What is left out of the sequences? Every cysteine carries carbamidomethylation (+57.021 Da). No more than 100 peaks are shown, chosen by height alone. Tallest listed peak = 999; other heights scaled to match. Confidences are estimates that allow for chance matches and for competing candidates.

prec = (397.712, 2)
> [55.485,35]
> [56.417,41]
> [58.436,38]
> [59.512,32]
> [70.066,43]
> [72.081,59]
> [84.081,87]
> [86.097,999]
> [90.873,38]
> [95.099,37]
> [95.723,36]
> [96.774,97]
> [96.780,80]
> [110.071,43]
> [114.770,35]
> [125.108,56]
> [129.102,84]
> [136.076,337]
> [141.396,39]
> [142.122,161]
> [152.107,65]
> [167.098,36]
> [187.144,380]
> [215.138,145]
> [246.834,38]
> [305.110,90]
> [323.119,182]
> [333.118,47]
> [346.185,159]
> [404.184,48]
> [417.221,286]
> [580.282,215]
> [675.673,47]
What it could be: {"LTYAGNR": "95%"}
Molecular formula: C34H55N11O11
Calculated monoisotopic mass: 793.4083 Da
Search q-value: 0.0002
Protein's organism: Escherichia coli
Measured neutral mass: 793.409 Da
Marked peaks: 86.097 [imm L/I], 136.076 [imm Y], 187.144 [a2], 215.138 [b2], 346.185 [y3], 417.221 [y4], 580.282 [y5]

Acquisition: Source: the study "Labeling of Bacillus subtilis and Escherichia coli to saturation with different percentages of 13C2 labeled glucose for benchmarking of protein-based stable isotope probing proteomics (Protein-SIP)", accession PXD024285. Species listed for the study: Escherichia coli and Bacillus subtilis subsp. subtilis 6051-HGW. Experimental condition: strain: K12; material: cells; medium: M9 minimal medium with glucose; treatment: glucose-2-13C labeling; dose: 0% 13C2 glucose (natural abundance). The digestion used trypsin. Fragmentation was carried out by HCD, with Q Exactive Plus as the instrument.